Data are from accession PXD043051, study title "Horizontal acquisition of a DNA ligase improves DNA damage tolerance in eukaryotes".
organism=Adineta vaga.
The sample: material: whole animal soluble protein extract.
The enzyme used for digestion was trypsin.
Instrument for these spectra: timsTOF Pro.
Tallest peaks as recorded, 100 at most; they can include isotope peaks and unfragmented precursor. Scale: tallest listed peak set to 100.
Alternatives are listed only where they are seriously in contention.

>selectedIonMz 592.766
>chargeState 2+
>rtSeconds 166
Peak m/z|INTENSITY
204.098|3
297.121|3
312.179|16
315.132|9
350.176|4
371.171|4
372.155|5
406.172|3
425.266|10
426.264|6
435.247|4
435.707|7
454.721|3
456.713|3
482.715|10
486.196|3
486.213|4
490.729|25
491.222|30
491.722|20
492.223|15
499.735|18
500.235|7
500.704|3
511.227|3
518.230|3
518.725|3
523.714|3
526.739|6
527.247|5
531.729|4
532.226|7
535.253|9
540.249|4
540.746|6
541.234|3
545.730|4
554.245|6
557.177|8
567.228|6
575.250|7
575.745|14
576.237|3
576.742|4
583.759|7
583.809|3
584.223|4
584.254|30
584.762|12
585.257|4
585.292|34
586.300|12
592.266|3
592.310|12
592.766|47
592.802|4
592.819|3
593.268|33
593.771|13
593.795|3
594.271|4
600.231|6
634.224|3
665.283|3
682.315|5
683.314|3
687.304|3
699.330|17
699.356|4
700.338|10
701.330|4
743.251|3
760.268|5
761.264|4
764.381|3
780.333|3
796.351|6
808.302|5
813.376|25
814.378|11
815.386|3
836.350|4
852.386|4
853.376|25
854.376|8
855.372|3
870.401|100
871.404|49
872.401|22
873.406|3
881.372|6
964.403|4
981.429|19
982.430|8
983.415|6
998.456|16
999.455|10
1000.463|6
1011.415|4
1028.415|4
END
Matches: {"DAQGNNC(cam)LHR": "99%"}
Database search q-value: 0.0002; Stretches of unproven order: H9-R10
Matched peaks: 297.12 -> b3-H2O | 312.18 -> y2 | 315.13 -> b3 | 350.18 -> y5 2+ | 371.17 -> AQGN internal | 372.16 -> b4 | 425.27 -> y3 | 435.71 -> y7 2+ | 486.20 -> b5 | 491.22 -> y8-NH3 2+ | 491.72 -> y8-NH3 2+ iso1 | 492.22 -> y8-NH3 2+ iso2 | 499.74 -> y8 2+ | 500.24 -> y8 2+ iso1 | 526.74 -> y9-NH3 2+ | 535.25 -> y9 2+ | 583.76 -> precursor-H2O 2+ | 584.25 -> precursor-NH3 2+ | 585.29 -> y4 | 586.30 -> y4 iso1 | 592.77 -> precursor 2+ | 593.27 -> precursor 2+ iso1 | 593.77 -> precursor 2+ iso2 | 594.27 -> precursor 2+ iso3 | 600.23 -> b6 | 682.32 -> y5-NH3 | 683.31 -> y5-NH3 iso1 | 699.33 -> y5 | 700.34 -> y5 iso1 | 743.25 -> b7-NH3 | 760.27 -> b7 | 796.35 -> y6-NH3 | 813.38 -> y6 | 814.38 -> y6 iso1 | 815.39 -> y6 iso2 | 853.38 -> y7-NH3 | 854.38 -> y7-NH3 iso1 | 870.40 -> y7 | 871.40 -> y7 iso1 | 872.40 -> y7 iso2 | 873.41 -> y7 iso3 | 981.43 -> y8-NH3 | 982.43 -> y8-NH3 iso1 | 998.46 -> y8 | 999.46 -> y8 iso1 | 1000.46 -> y8 iso2